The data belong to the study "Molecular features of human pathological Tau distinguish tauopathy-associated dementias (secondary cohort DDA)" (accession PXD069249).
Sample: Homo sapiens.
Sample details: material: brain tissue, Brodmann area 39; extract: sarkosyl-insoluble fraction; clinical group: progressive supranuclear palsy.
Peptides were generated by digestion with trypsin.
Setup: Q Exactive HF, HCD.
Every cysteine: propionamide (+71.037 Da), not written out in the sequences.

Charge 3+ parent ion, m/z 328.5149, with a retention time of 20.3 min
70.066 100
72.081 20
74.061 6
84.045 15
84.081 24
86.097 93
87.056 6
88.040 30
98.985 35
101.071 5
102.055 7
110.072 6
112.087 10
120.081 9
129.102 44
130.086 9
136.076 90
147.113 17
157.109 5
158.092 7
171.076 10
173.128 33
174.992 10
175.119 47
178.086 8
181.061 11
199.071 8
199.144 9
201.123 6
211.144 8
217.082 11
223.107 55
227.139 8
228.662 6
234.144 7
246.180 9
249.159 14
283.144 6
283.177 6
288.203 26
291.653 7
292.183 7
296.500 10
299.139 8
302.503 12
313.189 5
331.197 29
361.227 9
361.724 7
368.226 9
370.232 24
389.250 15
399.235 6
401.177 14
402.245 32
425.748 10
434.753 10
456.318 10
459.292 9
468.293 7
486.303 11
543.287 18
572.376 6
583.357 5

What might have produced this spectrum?
- DERPPTLR: 0.99

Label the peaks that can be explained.
* 70.066 = P immonium
* 86.097 = L/I immonium
* 175.119 = y1
* 88.040 = a1
* 288.203 = y2
* 370.232 = y6++
* 389.250 = y3
* 84.045 = E-H2O immonium
* 401.177 = b3
* 486.303 = y4
* 217.082 = a2
* 112.087 = R-NH3 immonium
* 425.748 = y7-H2O++
* 434.753 = y7++
* 361.227 = y6-H2O++
* 102.055 = E immonium
* 292.183 = y5++
* 158.092 = y1-NH3
* 468.293 = y4-H2O
* 283.177 = y5-H2O++
* 74.061 = T immonium
* 157.109 = y1-H2O
* 583.357 = y5

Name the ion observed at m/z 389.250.
m/z 389.250 is labelled y3, which refers to the last 3 residues (TLR), charge 1+.